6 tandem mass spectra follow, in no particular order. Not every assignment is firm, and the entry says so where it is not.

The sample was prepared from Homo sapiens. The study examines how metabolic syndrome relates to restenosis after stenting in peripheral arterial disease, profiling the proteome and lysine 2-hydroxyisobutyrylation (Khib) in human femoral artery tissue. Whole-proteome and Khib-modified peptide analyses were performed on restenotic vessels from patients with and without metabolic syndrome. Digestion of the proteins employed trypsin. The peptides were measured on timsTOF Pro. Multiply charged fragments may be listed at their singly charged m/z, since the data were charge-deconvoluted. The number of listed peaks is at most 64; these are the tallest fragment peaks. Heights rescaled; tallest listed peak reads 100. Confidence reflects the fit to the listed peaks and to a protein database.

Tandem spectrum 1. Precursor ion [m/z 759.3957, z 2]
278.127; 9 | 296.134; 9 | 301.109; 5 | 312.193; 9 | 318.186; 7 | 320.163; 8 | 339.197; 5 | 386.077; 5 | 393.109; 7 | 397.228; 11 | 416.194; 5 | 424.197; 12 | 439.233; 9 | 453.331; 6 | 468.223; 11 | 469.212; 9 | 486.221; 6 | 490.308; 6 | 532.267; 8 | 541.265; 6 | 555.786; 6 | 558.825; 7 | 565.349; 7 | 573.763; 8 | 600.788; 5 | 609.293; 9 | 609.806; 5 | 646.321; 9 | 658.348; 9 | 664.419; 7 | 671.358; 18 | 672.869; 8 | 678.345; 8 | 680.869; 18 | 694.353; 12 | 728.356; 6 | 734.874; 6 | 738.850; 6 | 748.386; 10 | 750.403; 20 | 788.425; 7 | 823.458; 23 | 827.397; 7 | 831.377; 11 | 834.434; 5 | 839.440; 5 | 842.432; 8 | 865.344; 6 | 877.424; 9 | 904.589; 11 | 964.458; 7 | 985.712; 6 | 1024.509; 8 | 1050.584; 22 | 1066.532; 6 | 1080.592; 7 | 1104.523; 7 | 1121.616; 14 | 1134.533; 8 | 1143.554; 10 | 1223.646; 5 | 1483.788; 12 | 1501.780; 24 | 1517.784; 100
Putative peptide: ASHTANLC[+57.0215]VLLYR (confidence 70%)
Annotated peaks:
823.458,y6+
1050.584,y8+
1121.616,y9+
296.134,b3+
468.223,b5+
671.358,y11-H2O++
278.127,b3-H2O+
469.212,b9-NH3++
750.403,parent-H2O++
424.197,int. HTAN

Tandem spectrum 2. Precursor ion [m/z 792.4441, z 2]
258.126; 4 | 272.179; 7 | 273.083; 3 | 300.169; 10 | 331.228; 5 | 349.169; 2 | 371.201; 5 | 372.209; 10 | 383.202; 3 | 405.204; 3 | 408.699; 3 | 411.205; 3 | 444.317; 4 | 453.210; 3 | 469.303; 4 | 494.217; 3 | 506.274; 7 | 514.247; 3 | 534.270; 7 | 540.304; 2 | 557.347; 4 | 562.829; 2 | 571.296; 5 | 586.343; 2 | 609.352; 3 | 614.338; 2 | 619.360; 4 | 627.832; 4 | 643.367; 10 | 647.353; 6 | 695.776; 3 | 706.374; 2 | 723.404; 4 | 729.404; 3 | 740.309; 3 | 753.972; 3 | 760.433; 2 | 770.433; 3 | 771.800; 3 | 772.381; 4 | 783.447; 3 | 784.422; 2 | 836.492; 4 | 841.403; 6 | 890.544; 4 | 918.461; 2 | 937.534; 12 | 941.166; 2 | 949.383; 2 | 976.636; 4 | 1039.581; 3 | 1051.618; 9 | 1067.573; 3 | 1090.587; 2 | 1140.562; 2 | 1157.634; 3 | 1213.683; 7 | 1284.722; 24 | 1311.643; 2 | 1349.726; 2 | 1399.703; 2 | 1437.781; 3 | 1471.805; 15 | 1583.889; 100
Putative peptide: LWAYLTIQELLAK with a sodium ion in place of a proton (+21.982 Da); the site is not settled (confidence 90%)
Protein match: Inter-alpha-trypsin inhibitor heavy chain H1 (ITIH1, P19827)
Position in protein: 565-577
Annotated peaks:
331.228,y3+
444.317,y4+
723.404,y6+
836.492,y7+
937.534,y8+
1213.683,y10+
1284.722,y11+
300.169,b2+
371.201,b3+
534.270,b4+
647.353,b5+
1140.562,b9+
1437.781,b12+
706.374,y6-NH3+
1349.726,b11-NH3+
272.179,a2+
506.274,a4+
619.360,a5+
783.447,parent-H2O++
1583.889,parent+

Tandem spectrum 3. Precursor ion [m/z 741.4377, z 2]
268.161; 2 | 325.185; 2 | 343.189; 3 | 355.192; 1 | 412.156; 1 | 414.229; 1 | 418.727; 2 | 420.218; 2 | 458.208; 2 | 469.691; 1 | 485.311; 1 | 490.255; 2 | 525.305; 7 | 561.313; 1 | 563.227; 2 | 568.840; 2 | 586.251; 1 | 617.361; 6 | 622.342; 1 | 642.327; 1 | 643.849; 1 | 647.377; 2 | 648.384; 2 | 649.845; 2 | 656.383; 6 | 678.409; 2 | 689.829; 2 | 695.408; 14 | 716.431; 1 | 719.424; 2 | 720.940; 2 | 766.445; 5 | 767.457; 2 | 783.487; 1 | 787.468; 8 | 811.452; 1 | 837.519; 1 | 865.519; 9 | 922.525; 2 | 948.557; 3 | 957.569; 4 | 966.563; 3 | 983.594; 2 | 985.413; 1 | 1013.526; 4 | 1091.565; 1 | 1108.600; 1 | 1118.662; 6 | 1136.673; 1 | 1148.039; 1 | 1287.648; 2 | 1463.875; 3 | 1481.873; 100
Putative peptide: PGLSRALAVELLDK (confidence 45%)
Annotated peaks:
617.361,y5+
716.431,y6+
787.468,y7+
268.161,b3+
355.192,b4+
695.408,b7+
766.445,b8+
865.519,b9+
837.519,a9+

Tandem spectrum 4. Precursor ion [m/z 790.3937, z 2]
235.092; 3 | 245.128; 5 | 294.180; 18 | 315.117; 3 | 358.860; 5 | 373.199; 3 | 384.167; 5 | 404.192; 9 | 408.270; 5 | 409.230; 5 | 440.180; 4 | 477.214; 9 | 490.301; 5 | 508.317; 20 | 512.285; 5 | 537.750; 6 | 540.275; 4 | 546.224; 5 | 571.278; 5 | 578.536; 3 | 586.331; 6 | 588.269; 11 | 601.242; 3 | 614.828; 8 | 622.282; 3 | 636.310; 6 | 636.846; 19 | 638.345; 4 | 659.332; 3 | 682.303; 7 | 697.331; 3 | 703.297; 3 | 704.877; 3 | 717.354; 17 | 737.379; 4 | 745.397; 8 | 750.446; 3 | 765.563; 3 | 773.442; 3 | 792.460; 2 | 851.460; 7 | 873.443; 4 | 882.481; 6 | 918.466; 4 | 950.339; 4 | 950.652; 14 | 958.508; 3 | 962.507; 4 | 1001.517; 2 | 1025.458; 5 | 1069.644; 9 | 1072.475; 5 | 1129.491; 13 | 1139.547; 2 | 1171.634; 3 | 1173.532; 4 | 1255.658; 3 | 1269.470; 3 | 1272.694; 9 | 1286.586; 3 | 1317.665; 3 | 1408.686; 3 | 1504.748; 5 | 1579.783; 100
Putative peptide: FC[+57.0215]TGLTQIETLFK with a sodium ion in place of a proton (+21.982 Da) (unlocalised) (confidence 90%)
Protein match: Creatine kinase B-type (CKB, P12277)
Position in protein: 253-265
Annotated peaks:
294.180,y2+
508.317,y4+
659.332,y5+
1001.517,y8+
1171.634,y10+
586.331,y10++
1272.694,y11+
636.846,y11++
1072.475,b9+
1173.532,b10+
1286.586,b11+
490.301,y4-H2O+
882.481,y7-H2O+
1255.658,y11-NH3+
1579.783,parent+

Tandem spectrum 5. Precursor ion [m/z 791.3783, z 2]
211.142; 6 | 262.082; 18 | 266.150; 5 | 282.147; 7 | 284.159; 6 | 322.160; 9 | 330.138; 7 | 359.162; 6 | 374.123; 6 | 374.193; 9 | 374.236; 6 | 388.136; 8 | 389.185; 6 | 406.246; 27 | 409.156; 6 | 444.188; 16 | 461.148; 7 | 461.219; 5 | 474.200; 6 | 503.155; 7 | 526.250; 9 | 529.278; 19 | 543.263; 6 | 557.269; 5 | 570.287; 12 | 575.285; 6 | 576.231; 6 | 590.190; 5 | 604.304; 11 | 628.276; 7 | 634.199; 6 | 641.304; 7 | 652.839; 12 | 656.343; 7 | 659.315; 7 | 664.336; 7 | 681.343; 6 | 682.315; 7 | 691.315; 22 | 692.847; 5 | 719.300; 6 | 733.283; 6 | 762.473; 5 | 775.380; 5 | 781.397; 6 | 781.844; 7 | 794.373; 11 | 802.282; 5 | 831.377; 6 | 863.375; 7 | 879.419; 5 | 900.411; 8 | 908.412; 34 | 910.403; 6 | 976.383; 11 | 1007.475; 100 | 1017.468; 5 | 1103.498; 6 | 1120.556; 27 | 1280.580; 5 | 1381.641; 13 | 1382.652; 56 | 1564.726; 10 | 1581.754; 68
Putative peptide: SITC[+57.0215]LVDEEEMKK (confidence 99%)
Theoretical neutral mass: 1580.7426 Da
Explained intensity: 50%
Protein match: Inter-alpha-trypsin inhibitor heavy chain H1 (ITIH1, P19827)
Position in protein: 537-549
Residues the ladder does not order: S1-I2, D7-E8, M11-K13
Annotated peaks:
406.246,y3+
664.336,y5+
908.412,y7+
1007.475,y8+
1120.556,y9+
1280.580,y10+
1381.641,y11+
691.315,y11++
575.285,b5+
775.380,y6-H2O+
682.315,y11-H2O++
284.159,b3-H2O+
444.188,b4-H2O+
557.269,b5-H2O+
656.343,b6-H2O+
900.411,b8-H2O+
1581.754,parent+
388.136,int. EEE
389.185,int. EMK

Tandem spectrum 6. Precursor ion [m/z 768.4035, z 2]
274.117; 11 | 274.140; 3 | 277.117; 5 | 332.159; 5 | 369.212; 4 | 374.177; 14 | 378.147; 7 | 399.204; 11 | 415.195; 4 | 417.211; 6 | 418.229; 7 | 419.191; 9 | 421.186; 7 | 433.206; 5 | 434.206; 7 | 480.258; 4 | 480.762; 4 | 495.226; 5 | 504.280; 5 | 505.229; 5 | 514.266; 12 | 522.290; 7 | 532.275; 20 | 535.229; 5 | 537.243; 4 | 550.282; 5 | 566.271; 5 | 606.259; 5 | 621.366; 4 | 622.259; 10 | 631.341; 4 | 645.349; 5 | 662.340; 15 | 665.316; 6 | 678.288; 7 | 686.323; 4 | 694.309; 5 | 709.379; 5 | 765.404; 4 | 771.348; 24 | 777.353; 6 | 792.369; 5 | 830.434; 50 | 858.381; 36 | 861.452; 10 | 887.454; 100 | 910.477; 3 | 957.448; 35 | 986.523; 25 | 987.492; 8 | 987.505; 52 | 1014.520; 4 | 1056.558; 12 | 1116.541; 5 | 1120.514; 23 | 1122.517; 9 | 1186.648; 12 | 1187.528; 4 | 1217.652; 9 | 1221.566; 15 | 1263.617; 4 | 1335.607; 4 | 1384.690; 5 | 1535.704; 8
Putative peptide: YSVSLVGPAPWGFR (confidence 90%)
Theoretical neutral mass: 1534.7932 Da
Explained intensity: 35%
Protein match: PDZ and LIM domain protein 5 (PDLIM5, Q96HC4)
Position in protein: 4-17
Residues the ladder does not order: Y1-V3, S4-L5, P8-A9, P10-R14
Annotated peaks:
662.340,y5+
830.434,y7+
887.454,y8+
986.523,y9+
1186.648,y11+
550.282,b5+
332.159,b3-H2O+
419.191,b4-H2O+
532.275,b5-H2O+
631.341,b6-H2O+
522.290,a5+
274.140,int. SVS